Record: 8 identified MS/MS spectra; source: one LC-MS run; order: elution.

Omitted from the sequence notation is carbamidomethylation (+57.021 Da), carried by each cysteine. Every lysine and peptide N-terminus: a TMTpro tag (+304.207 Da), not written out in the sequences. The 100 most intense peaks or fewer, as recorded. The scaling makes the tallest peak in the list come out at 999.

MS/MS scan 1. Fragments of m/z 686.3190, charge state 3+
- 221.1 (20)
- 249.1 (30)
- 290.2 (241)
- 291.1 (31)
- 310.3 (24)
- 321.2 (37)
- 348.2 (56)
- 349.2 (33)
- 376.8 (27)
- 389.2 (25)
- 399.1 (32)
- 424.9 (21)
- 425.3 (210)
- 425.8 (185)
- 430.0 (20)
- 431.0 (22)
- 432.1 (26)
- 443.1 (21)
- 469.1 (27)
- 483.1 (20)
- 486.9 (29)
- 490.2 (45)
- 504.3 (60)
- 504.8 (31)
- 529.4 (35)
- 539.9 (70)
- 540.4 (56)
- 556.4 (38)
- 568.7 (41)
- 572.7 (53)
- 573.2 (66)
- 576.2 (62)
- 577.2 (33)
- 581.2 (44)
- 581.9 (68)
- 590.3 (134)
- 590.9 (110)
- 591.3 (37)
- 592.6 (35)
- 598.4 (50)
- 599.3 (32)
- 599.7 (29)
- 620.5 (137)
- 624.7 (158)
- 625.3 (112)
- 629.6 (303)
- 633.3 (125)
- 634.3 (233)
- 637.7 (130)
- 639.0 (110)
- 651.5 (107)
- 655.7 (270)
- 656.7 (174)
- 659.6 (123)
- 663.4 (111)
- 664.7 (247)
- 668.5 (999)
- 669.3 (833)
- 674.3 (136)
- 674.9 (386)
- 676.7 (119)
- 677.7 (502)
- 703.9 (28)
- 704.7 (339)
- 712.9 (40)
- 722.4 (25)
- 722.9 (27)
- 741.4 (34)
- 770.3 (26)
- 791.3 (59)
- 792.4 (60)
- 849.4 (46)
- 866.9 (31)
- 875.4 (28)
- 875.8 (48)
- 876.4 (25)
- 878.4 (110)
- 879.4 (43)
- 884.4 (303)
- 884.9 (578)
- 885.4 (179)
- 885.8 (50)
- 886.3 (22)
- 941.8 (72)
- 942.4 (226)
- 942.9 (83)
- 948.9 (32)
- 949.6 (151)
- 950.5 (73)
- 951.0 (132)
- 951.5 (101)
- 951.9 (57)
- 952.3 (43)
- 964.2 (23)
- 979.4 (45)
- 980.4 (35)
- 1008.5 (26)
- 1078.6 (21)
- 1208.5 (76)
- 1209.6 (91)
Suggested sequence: RGESDASATSTGGGGGDDR (high, 99%)
Calculated mass: 2055.9378 Da; Protein's organism: Streptomyces formicae; Order not fixed by the main ion series: R1-D5, A6-A8, T11-G12, G14-D17
Fragment assignments:
- 290.2: y2
- 576.2: y6
- 633.3: y7
- 791.3: y9
- 878.4: y10
- 979.4: y11
- 1208.5: y14
- 849.4: b5
- 425.3: b5^2+
- 1078.6: b8
- 590.3: b9^2+
- 634.3: b10^2+
- 712.9: b12^2+
- 741.4: b13^2+
- 884.4: b17^2+
- 942.4: b18^2+
- 624.7: b10-H2O^2+
- 879.4: y10 13C
- 980.4: y11 13C

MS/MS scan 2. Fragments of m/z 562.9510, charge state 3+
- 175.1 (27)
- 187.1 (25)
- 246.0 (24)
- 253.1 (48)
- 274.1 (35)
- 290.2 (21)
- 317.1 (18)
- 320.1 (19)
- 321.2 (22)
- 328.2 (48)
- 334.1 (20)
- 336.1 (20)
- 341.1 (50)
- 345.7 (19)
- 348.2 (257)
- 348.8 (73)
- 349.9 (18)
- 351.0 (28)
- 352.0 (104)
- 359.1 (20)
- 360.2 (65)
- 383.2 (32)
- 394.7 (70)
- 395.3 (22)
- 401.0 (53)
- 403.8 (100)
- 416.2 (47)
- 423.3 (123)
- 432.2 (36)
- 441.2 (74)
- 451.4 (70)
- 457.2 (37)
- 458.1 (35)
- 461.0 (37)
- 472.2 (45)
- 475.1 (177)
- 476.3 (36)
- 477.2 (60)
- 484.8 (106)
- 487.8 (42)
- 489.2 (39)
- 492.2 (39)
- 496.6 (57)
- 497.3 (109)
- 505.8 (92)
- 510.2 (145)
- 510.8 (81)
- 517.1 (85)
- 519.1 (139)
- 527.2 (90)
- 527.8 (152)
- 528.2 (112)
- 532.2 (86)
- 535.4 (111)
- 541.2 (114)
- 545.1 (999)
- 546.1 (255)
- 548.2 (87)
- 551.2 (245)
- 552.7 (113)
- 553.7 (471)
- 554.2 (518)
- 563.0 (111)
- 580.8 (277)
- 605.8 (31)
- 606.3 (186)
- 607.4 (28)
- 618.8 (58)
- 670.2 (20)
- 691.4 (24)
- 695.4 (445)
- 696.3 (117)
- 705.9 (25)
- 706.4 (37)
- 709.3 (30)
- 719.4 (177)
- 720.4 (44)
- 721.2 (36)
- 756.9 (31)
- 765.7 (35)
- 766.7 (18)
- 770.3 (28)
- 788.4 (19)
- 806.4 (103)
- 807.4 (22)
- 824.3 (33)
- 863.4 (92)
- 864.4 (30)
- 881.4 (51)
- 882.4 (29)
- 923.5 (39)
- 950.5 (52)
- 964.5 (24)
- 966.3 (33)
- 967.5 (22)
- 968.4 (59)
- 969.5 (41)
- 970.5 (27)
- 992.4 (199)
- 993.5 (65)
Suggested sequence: GDELSGEPTNHAR (high, 99%)
Calculated mass: 1685.8294 Da; Protein's organism: Streptomyces formicae; Order not fixed by the main ion series: G1-D2, H11-A12
Fragment assignments:
- 175.1: y1
- 383.2: y3
- 497.3: y4
- 695.4: y6
- 348.2: y6^2+
- 881.4: y8
- 441.2: y8^2+
- 968.4: y9
- 484.8: y9^2+
- 541.2: y10^2+
- 605.8: y11^2+
- 477.2: b2
- 606.3: b3
- 719.4: b4
- 863.4: b6
- 992.4: b7
- 545.1: b8^2+
- 756.9: b12^2+
- 423.3: b6-H2O^2+
- 403.8: y7-H2O^2+ or b5^2+
- 806.4: b5 or y7-H2O
- 607.4: b3 13C
- 696.3: y6 13C
- 720.4: b4 13C
- 882.4: y8 13C
- 969.5: y9 13C
- 993.5: b7 13C

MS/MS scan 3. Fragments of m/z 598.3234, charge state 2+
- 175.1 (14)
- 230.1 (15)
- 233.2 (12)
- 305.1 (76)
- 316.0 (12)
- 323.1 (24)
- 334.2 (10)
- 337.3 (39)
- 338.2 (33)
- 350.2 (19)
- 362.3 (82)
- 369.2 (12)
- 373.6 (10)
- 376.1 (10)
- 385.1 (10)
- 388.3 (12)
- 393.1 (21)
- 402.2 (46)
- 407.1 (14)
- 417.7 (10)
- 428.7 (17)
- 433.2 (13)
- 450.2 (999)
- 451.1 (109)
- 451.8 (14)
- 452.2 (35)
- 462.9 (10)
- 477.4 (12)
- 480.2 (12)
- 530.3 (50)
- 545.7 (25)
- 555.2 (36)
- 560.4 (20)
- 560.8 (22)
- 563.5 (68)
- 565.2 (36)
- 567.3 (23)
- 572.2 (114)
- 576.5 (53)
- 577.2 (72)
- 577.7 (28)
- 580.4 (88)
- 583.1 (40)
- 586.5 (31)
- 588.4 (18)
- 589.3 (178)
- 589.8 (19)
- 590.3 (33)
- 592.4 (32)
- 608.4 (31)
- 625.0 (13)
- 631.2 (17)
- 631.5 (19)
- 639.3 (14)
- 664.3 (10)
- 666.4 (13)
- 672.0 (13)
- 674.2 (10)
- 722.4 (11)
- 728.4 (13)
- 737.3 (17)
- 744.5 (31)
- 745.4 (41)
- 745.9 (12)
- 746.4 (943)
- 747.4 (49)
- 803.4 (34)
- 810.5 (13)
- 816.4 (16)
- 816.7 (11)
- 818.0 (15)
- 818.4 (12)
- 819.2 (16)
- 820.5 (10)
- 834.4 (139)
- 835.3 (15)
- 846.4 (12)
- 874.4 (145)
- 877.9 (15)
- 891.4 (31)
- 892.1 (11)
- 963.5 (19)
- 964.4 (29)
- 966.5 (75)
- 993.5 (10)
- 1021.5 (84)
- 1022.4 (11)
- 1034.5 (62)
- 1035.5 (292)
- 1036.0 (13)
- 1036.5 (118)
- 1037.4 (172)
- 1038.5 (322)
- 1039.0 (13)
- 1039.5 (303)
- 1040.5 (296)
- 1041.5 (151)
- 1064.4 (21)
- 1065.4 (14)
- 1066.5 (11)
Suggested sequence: GPATDGAFR (high, 99%)
Calculated mass: 1194.6318 Da; Protein's organism: Streptomyces formicae; Order not fixed by the main ion series: P2-A3
Fragment assignments:
- 393.1: y3
- 450.2: y4
- 565.2: y5
- 834.4: y8
- 362.3: b1
- 530.3: b3
- 746.4: b5
- 803.4: b6
- 874.4: b7
- 1021.5: b8
- 305.1: y2-NH3
- 589.3: p-H2O^2+
- 451.1: y4 13C
- 747.4: b5 13C
- 835.3: y8 13C
- 1022.4: b8 13C

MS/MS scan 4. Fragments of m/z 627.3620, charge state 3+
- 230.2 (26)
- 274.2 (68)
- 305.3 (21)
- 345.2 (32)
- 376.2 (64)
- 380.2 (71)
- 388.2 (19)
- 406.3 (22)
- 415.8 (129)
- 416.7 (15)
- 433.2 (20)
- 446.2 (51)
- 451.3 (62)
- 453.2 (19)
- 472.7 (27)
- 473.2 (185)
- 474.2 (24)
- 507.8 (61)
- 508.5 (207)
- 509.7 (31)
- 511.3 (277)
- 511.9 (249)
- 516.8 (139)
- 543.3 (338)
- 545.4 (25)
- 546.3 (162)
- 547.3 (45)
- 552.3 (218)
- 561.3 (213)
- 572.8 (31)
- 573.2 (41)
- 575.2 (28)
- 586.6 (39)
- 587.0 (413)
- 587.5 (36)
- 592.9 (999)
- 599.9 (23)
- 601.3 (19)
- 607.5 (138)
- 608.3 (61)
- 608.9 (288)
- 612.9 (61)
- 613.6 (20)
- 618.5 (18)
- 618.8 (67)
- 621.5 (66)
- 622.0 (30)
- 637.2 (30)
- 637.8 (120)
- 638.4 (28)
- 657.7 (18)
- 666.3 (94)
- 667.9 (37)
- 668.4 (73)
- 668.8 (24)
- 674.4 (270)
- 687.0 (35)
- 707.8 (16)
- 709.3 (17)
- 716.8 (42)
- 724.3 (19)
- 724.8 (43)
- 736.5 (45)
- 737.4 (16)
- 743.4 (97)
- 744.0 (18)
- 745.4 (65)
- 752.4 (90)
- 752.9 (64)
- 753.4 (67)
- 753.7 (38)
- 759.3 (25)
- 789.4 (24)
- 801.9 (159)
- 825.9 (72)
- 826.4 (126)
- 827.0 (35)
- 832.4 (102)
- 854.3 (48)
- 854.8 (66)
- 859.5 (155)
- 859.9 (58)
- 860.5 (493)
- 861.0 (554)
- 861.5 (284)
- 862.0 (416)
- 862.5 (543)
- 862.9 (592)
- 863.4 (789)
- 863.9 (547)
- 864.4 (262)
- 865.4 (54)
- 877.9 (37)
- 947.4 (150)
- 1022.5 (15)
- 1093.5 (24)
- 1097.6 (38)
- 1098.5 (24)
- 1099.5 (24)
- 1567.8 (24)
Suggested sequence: AGLPTDREEVGK (fairly high, 90%)
Calculated mass: 1879.0660 Da; Protein's organism: Streptomyces formicae; Order not fixed by the main ion series: G2-L3, P4-D6, R7-E8
Fragment assignments:
- 451.3: y1
- 607.5: y3
- 736.5: y4
- 511.3: y6^2+
- 667.9: y9^2+
- 752.9: y11^2+
- 376.2: b1
- 546.3: b3
- 859.5: b6
- 572.8: b8^2+
- 637.8: b9^2+
- 687.0: b10^2+
- 508.5: y2 or b7^2+
- 547.3: b3 13C
- 608.3: y3 13C
- 737.4: y4 13C

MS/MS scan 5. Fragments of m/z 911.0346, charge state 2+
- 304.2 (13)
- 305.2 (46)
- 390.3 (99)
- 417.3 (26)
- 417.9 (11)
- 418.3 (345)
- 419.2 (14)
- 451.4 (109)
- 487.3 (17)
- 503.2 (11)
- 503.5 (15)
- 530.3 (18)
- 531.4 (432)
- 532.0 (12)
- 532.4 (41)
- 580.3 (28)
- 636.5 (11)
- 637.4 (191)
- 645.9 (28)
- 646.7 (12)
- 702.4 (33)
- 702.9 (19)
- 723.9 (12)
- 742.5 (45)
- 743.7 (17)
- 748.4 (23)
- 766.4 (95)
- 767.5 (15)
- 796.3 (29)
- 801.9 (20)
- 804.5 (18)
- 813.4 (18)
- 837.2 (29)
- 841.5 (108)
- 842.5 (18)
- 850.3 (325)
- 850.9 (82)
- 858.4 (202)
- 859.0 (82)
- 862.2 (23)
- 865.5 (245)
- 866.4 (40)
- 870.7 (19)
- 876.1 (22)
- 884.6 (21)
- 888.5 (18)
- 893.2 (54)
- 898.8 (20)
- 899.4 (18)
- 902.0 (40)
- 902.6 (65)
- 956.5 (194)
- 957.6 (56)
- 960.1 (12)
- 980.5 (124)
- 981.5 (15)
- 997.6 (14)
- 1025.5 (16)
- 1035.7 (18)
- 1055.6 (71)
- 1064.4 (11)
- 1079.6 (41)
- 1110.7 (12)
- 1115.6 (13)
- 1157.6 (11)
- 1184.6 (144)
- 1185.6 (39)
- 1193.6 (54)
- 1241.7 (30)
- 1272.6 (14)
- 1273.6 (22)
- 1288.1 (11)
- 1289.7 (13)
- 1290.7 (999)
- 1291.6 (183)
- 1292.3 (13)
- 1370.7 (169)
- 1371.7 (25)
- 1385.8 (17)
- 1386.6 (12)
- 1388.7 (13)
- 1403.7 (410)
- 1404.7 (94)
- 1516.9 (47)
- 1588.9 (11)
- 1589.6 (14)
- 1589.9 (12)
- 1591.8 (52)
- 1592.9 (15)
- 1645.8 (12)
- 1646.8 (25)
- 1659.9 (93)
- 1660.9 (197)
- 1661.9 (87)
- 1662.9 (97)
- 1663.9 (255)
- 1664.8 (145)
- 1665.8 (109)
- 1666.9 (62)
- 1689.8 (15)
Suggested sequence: ILPNVDVEGEK (high, 99%)
Calculated mass: 1820.0541 Da; Protein's organism: Streptomyces formicae; Order not fixed by the main ion series: none
Fragment assignments:
- 451.4: y1
- 580.3: y2
- 637.4: y3
- 766.4: y4
- 865.5: y5
- 980.5: y6
- 1079.6: y7
- 1193.6: y8
- 1290.7: y9
- 645.9: y9^2+
- 1403.7: y10
- 702.4: y10^2+
- 418.3: b1
- 531.4: b2
- 742.5: b4
- 841.5: b5
- 956.5: b6
- 1055.6: b7
- 1184.6: b8
- 1241.7: b9
- 1370.7: b10
- 748.4: y4-H2O
- 1273.6: y9-NH3
- 390.3: a1
- 902.0: p-H2O^2+
- 419.2: b1 13C
- 767.5: y4 13C
- 842.5: b5 13C
- 866.4: y5 13C
- 957.6: b6 13C
- 981.5: y6 13C
- 1185.6: b8 13C
- 1291.6: y9 13C
- 1371.7: b10 13C
- 1404.7: y10 13C

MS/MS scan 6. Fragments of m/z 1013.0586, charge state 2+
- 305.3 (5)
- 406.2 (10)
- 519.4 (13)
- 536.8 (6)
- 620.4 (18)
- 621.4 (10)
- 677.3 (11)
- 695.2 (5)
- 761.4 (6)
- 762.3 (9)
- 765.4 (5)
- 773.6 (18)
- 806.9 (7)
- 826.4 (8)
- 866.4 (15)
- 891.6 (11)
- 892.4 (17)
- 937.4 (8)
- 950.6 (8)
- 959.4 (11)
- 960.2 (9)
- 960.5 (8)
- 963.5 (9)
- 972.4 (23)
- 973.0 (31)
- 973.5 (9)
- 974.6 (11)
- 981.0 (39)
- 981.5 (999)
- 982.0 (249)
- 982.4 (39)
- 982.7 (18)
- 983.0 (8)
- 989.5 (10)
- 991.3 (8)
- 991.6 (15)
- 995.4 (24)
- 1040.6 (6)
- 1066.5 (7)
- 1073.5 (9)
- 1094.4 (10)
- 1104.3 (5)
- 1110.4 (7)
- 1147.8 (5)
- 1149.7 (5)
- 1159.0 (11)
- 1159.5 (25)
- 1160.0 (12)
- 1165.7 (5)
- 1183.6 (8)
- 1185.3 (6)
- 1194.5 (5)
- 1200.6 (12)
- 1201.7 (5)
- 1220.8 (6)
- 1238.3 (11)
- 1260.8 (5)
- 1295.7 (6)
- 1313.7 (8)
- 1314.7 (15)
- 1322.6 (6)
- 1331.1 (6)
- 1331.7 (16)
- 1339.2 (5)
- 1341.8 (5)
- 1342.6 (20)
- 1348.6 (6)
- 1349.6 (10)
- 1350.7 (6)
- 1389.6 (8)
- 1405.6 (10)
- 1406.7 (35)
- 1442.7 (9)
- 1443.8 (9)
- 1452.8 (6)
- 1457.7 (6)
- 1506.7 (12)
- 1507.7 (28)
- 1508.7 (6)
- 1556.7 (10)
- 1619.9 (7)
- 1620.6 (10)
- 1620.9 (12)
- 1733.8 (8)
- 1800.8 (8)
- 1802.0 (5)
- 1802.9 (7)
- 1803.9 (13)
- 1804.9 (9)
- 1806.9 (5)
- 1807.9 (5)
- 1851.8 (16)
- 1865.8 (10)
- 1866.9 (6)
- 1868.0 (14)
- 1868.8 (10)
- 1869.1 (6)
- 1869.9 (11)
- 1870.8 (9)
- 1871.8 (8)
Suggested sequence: TLTGPGQLQLSGM[Oxidation]VFR (fairly high, 90%)
Calculated mass: 2024.1049 Da; Protein's organism: Streptomyces formicae; Order not fixed by the main ion series: T1-R16
Fragment assignments: -

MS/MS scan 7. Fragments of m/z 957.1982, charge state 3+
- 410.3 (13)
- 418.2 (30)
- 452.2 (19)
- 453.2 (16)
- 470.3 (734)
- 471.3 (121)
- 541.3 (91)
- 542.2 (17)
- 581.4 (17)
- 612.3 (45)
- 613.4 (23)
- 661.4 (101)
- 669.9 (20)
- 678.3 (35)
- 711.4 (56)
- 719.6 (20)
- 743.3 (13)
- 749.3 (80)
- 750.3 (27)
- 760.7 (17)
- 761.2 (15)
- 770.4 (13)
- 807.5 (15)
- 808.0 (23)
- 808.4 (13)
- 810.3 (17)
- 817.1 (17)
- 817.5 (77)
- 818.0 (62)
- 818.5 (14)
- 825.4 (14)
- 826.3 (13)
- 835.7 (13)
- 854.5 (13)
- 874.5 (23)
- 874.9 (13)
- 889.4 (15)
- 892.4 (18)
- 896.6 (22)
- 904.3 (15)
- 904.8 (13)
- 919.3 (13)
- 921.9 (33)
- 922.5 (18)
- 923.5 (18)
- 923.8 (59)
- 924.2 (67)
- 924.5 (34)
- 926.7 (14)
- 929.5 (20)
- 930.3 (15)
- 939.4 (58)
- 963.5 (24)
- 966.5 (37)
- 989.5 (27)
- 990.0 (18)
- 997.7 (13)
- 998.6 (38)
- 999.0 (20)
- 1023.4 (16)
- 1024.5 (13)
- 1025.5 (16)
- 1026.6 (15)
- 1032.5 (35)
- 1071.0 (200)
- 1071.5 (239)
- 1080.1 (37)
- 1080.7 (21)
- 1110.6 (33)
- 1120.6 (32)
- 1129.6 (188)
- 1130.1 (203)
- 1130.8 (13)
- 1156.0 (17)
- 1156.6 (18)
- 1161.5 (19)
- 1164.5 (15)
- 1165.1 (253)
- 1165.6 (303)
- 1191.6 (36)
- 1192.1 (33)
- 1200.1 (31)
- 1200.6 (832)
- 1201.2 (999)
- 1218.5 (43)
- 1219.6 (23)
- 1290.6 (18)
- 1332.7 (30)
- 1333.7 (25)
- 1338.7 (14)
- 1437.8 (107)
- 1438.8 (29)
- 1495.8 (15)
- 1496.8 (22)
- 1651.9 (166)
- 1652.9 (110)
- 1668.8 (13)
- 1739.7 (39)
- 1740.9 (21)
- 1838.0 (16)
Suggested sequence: LGWPPAAIDLVTLGEGTYVAAPPTR (high, 99%)
Calculated mass: 2868.5710 Da; Protein's organism: Streptomyces formicae; Order not fixed by the main ion series: G2-W3, P4-I8, D9-V11, T12-L13, G14-E15, G16-T17, P22-R25
Fragment assignments:
- 470.3: y4
- 541.3: y5
- 612.3: y6
- 711.4: y7
- 874.5: y8
- 1032.5: y10
- 1218.5: y12
- 418.2: b1
- 661.4: b3
- 1110.6: b8
- 1437.8: b11
- 1651.9: b13
- 998.6: b17^2+
- 1080.1: b18^2+
- 1130.1: b19^2+
- 1165.6: b20^2+
- 1200.6: b21^2+
- 963.5: y19-H2O^2+
- 817.5: b13-H2O^2+
- 989.5: b17-H2O^2+
- 1071.0: b18-H2O^2+
- 1120.6: b19-H2O^2+
- 1191.6: b21-H2O^2+
- 471.3: y4 13C
- 542.2: y5 13C
- 613.4: y6 13C
- 1219.6: y12 13C
- 1438.8: b11 13C
- 1652.9: b13 13C

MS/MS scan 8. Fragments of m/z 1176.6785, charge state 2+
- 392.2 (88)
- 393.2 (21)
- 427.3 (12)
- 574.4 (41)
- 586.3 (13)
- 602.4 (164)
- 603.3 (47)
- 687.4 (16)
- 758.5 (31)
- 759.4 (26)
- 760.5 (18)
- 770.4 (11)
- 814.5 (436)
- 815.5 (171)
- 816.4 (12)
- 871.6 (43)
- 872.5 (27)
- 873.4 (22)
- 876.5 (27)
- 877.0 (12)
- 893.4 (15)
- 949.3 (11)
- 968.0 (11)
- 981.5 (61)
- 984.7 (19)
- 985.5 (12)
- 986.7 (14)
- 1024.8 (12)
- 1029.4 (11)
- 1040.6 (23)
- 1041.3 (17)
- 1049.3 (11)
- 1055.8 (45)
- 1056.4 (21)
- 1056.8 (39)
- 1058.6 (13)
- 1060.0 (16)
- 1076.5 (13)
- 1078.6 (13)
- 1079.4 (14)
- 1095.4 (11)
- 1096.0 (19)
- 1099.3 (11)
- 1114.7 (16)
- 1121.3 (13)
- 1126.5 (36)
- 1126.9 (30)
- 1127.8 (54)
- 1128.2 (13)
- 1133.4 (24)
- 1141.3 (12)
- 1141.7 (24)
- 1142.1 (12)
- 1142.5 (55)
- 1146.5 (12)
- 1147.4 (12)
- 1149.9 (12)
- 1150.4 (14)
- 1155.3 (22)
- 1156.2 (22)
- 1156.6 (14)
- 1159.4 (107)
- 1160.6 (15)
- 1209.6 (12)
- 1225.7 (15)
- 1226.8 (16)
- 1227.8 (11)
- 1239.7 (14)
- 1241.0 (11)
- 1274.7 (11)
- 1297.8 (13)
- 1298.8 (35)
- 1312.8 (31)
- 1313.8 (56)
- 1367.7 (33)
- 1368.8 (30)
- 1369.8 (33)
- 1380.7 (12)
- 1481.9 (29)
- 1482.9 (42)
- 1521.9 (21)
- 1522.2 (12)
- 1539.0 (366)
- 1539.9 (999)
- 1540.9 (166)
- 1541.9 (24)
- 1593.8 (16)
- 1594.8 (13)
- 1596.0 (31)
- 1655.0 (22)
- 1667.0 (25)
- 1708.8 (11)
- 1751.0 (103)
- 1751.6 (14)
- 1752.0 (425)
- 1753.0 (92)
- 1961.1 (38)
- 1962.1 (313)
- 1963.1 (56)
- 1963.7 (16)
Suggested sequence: SPLPDPESVAALLATALLGGR (high, 99%)
Calculated mass: 2351.3385 Da; Protein's organism: Streptomyces formicae; Order not fixed by the main ion series: P2-L3, P4-D5, P6-E7, A11-L12, A14-R21
Fragment assignments:
- 758.5: y8
- 871.6: y9
- 1055.8: y11
- 1126.9: y12
- 1312.8: y14
- 1539.0: y16
- 1751.0: y18
- 1961.1: y20
- 392.2: b1
- 602.4: b3
- 814.5: b5
- 1040.6: b7
- 1127.8: b8
- 1481.9: b12
- 1521.9: y16-NH3
- 574.4: a3
- 393.2: b1 13C
- 603.3: b3 13C
- 815.5: b5 13C
- 872.5: y9 13C

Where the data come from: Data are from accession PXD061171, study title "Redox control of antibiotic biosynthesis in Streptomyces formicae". Sample species: Streptomyces formicae. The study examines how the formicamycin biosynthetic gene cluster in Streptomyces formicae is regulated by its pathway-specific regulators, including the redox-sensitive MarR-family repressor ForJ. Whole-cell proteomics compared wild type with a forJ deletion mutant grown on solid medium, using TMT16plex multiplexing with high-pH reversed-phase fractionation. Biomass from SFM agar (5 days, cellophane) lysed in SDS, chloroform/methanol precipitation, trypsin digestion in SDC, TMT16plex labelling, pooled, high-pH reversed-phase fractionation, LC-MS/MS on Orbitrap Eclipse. Sample details: material: whole-cell biomass; medium: SFM agar; time: 5 days growth. Peptides were produced with trypsin as the protease. Instrument and fragmentation method: Orbitrap Eclipse, CID. Fragment m/z values are accurate only to about 0.5.